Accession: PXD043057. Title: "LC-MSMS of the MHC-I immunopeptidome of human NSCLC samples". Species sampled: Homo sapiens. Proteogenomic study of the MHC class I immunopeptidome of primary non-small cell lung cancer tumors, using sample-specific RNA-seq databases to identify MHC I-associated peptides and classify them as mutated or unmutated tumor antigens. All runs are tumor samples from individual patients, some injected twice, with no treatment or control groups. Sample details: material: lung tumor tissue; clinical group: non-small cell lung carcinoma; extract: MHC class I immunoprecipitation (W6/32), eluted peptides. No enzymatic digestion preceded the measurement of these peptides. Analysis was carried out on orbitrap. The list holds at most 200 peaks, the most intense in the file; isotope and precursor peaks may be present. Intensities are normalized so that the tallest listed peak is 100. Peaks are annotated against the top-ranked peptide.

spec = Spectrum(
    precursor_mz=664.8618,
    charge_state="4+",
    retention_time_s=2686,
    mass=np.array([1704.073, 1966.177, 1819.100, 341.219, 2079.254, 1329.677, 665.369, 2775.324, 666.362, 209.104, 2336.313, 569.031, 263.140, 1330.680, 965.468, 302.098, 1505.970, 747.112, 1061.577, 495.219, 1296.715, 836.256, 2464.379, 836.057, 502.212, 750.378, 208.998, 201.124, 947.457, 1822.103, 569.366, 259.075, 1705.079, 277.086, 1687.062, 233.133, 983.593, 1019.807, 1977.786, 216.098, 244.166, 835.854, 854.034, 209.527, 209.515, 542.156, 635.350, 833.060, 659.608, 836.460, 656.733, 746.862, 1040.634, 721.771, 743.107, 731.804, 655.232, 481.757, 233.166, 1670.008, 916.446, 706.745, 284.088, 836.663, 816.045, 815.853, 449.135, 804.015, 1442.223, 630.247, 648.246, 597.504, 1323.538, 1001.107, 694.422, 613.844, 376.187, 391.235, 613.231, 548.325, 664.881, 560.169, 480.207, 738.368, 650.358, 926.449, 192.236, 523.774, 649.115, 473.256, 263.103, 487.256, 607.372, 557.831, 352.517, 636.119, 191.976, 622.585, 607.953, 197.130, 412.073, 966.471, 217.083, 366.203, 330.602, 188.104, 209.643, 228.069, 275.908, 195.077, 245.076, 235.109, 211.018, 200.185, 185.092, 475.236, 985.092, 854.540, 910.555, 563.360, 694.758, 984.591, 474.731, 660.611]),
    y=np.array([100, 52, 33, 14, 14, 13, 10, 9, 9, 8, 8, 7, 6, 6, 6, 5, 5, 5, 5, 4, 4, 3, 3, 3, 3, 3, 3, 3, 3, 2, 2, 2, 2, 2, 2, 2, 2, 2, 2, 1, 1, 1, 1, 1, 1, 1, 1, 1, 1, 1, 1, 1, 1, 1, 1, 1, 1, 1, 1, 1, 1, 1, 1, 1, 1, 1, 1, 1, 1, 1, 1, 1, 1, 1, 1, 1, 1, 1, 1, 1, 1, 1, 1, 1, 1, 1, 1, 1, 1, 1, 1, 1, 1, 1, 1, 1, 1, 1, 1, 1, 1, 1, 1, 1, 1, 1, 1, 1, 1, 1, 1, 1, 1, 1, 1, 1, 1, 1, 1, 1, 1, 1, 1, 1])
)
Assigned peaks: 263.140: y2 | 391.235: y3 | 1505.970: y12 | 804.015: y13^2 | 1704.073: y14 | 1819.100: y15 | 1966.177: y16 | 983.593: y16^2 | 2079.254: y17 | 302.098: b3 | 284.088: b3-18 | 560.169: b5-18 | 217.083: int DE-28 | 235.109: int FD-28 | 245.076: int DE | 259.075: int EM[Oxidation]-18 | 263.103: int FD | 277.086: int EM[Oxidation] | 376.187: int IFD | 449.135: int GDEM[Oxidation] | 1705.079: y14 M+1
Proposed peptide: [Acetyl]-SGDEM[Oxidation]IFDPTMSKKKKKKKKPF
Certainty: high
Other contenders: none
Molecular formula: C119H198N30O34S2
Monoisotopic mass: 2655.4128 Da
Share of listed intensity explained: 53%
Bonds covered: 9 of 21
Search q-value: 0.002
Protein match: Eukaryotic translation initiation factor 2 subunit 2 (EIF2S2, P20042)
Residues: 2-23
Species: Homo sapiens
Residues the ladder does not order: S1-D3, E4-M5, M11-K19, P21-F22